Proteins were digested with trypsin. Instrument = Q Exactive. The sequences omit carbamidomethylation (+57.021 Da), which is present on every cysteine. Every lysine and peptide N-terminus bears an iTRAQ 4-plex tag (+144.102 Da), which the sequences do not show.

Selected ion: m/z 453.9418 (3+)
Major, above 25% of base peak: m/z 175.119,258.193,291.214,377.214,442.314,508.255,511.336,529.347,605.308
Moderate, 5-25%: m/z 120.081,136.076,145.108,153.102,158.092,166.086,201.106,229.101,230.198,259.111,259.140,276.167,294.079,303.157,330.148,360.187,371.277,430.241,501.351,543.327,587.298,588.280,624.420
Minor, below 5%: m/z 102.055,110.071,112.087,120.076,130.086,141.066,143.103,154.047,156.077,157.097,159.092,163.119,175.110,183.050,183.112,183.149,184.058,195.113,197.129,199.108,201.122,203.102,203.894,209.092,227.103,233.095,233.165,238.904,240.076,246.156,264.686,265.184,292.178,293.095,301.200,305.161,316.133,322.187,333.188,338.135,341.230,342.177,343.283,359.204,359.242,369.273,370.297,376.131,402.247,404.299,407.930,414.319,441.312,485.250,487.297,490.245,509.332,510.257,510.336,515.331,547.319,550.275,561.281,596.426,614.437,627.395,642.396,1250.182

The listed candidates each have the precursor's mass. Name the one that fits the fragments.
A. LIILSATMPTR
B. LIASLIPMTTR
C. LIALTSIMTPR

Answer: B

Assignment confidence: 0.99
Annotated peaks:
112.087,immonium R-NH3
145.108,cleaved tag
158.092,y1-NH3
175.119,y1
183.112,internal SL-H2O
201.106,internal PM-CO
201.122,internal SL
203.102,internal TT
229.101,internal PM
230.198,a1
233.095,internal MT
258.193,b1
259.140,y2-NH3
276.167,y2
303.157,y5(2+)
330.148,internal PMT
343.283,a2
359.204,y3-H2O
360.187,y3-NH3
371.277,b2
377.214,y3
414.319,a3
442.314,b3
490.245,y4-H2O
501.351,a4
508.255,y4
511.336,b4-H2O
529.347,b4
587.298,y5-H2O
588.280,y5-NH3
605.308,y5
624.420,b5-H2O